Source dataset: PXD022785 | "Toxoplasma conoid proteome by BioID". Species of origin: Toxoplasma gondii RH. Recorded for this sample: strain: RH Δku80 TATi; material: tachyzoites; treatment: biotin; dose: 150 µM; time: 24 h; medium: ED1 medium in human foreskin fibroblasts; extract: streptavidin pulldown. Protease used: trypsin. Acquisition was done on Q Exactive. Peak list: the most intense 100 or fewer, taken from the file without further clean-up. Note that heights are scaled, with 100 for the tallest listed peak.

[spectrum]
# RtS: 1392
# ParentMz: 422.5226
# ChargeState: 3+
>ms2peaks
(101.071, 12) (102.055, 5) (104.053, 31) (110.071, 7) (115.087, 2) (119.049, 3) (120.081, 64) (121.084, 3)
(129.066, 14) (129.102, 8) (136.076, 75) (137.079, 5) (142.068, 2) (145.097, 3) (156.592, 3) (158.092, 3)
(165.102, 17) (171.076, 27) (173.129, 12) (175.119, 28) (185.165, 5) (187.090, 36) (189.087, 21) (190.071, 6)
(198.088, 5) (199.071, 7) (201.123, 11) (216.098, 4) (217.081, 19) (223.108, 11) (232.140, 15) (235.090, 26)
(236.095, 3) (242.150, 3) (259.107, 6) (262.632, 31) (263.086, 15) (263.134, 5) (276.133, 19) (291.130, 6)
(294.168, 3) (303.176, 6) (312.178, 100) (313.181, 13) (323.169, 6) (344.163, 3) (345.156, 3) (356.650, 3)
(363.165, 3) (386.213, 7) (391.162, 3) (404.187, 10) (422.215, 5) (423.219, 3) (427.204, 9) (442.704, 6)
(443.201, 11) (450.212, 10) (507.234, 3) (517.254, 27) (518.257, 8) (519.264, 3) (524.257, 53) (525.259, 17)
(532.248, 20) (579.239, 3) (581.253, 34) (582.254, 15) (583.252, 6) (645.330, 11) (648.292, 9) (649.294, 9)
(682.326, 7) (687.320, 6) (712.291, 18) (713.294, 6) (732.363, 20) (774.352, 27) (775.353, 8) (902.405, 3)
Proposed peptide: TDFQSYPDHR
Reliability: near certain
Elemental formula: C55H76N16O19
Mass error: -1.0 ppm
Backbone bonds with an ion: 8 of 9
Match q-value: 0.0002
Protein match: Exportin, putative (BN1205_002330, B9QCZ2)
Residues: 888-897
Measured neutral mass: 1264.546 Da
Order not shown by the fragments: T1-D2
Explained peaks: 101.071: imm Q | 110.071: imm H | 120.081: imm F | 121.084: imm F isotope | 136.076: imm Y | 137.079: imm Y isotope | 156.592: y2++ | 158.092: y1-NH3 | 175.119: y1 | 189.087: a2 | 198.088: internal QS-H2O | 199.071: b2-H2O | 216.098: internal QS | 217.081: b2 | 262.632: y4++ | 263.134: y4++ isotope | 276.133: internal FQ | 294.168: y2-H2O | 312.178: y2 | 313.181: y2 isotope | 344.163: y5++ | 345.156: internal FQS-H2O | 363.165: internal FQS | 391.162: internal DFQ | 427.204: y3 | 442.704: y7-H2O++ | 507.234: y4-NH3 | 524.257: y4 | 525.259: y4 isotope | 579.239: b5 | 687.320: y5 | 774.352: y6 | 775.353: y6 isotope | 902.405: y7
Probably mixed in: MMMM[+15.9949]AGR, charge 2, m/z 422.17; its peaks: 232.140: y2 | 263.086: b2 | 303.176: y3 | 450.212: y4 | 581.253: y5 | 712.291: y6